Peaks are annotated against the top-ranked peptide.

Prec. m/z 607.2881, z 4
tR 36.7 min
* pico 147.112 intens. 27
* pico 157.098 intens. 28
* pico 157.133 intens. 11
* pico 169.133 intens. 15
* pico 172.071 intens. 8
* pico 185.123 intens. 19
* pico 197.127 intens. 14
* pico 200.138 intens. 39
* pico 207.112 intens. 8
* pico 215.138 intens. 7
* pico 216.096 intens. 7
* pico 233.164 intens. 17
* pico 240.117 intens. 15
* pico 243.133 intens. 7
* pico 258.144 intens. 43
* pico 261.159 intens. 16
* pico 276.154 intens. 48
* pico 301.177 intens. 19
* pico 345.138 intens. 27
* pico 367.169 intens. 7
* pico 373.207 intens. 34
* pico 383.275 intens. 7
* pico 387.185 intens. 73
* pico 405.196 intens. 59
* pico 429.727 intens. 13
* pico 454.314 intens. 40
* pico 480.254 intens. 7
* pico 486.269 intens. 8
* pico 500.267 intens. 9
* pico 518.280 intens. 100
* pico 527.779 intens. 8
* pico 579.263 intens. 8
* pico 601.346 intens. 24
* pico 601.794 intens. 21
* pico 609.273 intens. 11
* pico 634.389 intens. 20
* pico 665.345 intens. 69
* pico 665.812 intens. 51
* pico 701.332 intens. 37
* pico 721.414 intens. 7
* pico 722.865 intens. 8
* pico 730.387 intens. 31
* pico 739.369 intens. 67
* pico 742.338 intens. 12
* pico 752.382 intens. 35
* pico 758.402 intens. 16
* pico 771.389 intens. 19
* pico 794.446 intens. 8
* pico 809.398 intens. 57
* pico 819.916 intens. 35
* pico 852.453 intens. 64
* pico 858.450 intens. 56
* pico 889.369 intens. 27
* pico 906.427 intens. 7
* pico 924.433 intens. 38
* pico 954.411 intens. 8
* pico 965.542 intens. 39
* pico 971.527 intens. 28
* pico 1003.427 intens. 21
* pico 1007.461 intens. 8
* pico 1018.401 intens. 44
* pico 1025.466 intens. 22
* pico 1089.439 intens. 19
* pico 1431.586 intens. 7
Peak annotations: 147.112 = y1, 157.133 = a2, 197.127 = b4-NH3^2, 200.138 = int AK, 215.138 = int IE-CO, 233.164 = int FI-CO, 243.133 = int IE, 258.144 = y2-H2O, 261.159 = int FI, 276.154 = y2, 345.138 = int ATDG, 387.185 = y3-H2O, 405.196 = y3, 500.267 = y4-H2O, 518.280 = y4, 527.779 = b9^2, 665.345 = y5, 665.812 = b11^2, 701.332 = b12^2, 752.382 = y6, 809.398 = y7, 906.427 = y8-H2O, 924.433 = y8, 1007.461 = y9-H2O, 1025.466 = y9
Sequences that fit:
1. IAKPVMNHYM(ox)EATDGSFIEEK (confidence 60%)
2. IAKPVM(ox)NHYMEATDGSFIEEK (confidence 35%)
The fragments leave the site open.

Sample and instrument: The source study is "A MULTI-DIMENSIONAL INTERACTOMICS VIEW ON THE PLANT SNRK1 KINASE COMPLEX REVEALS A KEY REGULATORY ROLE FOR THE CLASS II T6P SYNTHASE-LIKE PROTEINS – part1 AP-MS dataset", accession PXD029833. Taxonomy: Arabidopsis thaliana. Peptides were produced with trypsin as the protease.